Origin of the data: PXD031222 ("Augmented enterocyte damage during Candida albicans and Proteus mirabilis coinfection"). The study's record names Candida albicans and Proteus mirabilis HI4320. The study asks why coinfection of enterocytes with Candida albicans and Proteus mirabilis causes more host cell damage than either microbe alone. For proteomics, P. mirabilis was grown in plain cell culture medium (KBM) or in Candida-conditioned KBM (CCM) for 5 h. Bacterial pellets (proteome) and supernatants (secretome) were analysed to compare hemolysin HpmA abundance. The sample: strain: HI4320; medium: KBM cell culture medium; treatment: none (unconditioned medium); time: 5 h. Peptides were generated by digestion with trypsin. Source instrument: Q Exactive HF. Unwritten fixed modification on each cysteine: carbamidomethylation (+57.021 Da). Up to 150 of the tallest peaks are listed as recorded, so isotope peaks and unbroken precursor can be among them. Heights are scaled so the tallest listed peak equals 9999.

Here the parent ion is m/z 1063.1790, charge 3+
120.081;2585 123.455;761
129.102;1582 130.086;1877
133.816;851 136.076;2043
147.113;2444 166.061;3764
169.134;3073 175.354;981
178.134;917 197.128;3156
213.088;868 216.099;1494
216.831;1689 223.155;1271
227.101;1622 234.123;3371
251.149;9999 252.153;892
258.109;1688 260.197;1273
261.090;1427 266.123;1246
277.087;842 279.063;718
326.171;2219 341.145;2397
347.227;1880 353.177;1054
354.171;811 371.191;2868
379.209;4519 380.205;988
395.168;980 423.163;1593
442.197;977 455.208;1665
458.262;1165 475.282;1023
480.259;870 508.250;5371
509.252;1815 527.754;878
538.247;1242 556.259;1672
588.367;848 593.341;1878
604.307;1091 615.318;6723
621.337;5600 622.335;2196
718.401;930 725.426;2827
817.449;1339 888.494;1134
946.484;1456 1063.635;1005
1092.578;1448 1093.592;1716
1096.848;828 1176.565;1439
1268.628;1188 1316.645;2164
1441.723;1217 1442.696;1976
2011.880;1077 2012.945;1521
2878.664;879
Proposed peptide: IHQELPVEETPENTEGYEGFYHLQSIK, 99%
PTMs: none | Elemental formula: C143H211N35O48 | Calculated mass: 3186.5146 Da | Precursor mass error: +0.2 ppm | Share of listed intensity explained: 65% | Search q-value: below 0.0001 | Protein match: Peptidase T (pepT, B4EVF6) | Location: 241-267 | Measured neutral mass: 3186.515 Da
Fragment assignments: immonium F 120.081, y1-H2O 129.102, y1-NH3 130.086, immonium Y 136.076, y1 147.113, int PV-CO 169.134, int PV 197.128, int NT 216.099, a2 223.155, int PE 227.101, b2 251.149, b2 isotope 252.153, int QE 258.109, y2 260.197, int HQ 266.123, int PVE 326.171, int PEN 341.145, y3 347.227, int QEL 371.191, b3 379.209, int HQE 395.168, y4-NH3 458.262, y4 475.282, b4 508.250, b4 isotope 509.252, int PVEET 556.259, y5 588.367, a5 593.341, b5-NH3 604.307, b5 621.337, b5 isotope 622.335, b6 718.401, y6 725.426, b7 817.449, y7 888.494, b8 946.484, y9 1092.578, b10 1176.565, y12 1441.723